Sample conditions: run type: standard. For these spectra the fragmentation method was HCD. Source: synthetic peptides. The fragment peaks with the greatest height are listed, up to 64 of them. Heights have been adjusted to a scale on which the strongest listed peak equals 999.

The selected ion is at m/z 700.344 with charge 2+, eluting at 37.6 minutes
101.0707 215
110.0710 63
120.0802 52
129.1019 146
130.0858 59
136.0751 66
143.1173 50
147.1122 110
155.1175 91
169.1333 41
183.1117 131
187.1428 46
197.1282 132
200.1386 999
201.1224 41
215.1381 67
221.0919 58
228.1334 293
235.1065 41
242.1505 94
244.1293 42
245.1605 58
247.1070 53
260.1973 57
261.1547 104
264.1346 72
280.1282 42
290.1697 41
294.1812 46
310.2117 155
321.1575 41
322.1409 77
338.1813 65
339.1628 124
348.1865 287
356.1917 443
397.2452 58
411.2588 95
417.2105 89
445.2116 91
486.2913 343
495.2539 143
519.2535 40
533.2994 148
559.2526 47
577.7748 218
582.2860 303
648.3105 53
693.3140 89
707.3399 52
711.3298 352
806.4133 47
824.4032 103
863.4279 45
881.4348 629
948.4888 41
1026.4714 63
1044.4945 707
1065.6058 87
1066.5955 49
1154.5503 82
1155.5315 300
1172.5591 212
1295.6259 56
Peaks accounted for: y1+ +K = 147.1122, y2+ +N = 261.1547, y3+ +S = 348.1865, y4+ +F = 495.2539, y5+ +S = 582.2860, y6+ +E = 711.3298, y8+ +GI = 881.4348, y9+ +Y = 1044.4945, y10+ +Q = 1172.5591, b2+ +NL = 228.1334, b3+ +Q = 356.1917, b4+ +Y = 519.2535, y1-H2O+ = 129.1019, y1-NH3+ = 130.0858, y2-NH3+ = 244.1293, y6-H2O+ = 693.3140, y8-H2O+ = 863.4279, y10-H2O+ = 1154.5503, y10-NH3+ = 1155.5315, y10-H2O++ = 577.7748, b3-H2O+ = 338.1813, b3-NH3+ = 339.1628, b5-NH3+ = 559.2526, a2+ = 200.1386, internal YG = 221.0919, internal SF = 235.1065, internal LQ = 242.1505, internal SFS = 322.1409, immonium Q = 101.0707, immonium F = 120.0802, immonium Y = 136.0751
Call: NLQYGIESFSNK, probability 0.99
Modifications: none
Monoisotopic mass: 1398.6779 Da
Backbone bonds with an ion: 9 of 11
Residues whose order the peaks leave open: N1-L2, G5-I6